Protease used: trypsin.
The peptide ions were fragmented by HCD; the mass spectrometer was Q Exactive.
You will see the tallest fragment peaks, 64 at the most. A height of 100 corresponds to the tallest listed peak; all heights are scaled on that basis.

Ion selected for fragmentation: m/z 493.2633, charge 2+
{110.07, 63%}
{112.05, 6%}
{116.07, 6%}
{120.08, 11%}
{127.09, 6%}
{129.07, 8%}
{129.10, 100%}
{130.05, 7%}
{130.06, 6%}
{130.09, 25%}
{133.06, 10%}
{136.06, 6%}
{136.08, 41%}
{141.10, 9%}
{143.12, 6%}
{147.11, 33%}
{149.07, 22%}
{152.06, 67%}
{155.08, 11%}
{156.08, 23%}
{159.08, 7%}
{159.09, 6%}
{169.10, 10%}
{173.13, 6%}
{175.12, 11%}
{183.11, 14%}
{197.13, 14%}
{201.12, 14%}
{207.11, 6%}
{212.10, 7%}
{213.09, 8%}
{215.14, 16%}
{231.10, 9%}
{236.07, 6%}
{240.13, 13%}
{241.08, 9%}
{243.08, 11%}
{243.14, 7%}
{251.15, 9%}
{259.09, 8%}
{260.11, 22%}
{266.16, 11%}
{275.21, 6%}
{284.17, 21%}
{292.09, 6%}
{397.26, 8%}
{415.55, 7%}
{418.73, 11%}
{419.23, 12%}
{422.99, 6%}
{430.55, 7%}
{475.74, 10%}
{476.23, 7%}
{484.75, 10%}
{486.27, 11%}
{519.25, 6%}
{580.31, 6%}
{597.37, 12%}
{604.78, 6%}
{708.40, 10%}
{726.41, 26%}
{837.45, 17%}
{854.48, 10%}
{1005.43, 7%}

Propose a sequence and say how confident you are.
- MQETVLHK (confidence 0.99)

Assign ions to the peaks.
110.07 = imm H, 129.10 = y1-H2O, 130.09 = y1-NH3, 147.11 = y1, 243.08 = b2-NH3, 260.11 = b2, 266.16 = y2-H2O, 284.17 = y2, 397.26 = y3, 418.73 = y7-H2O(2+), 419.23 = y7-NH3(2+), 484.75 = p-NH3(2+), 597.37 = y5, 708.40 = y6-H2O, 726.41 = y6, 837.45 = y7-NH3, 854.48 = y7

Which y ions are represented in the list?
y1, y2, y3, y5, y6 and y7.

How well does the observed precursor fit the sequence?
The expected m/z is 493.2604, making the error +5.9 ppm.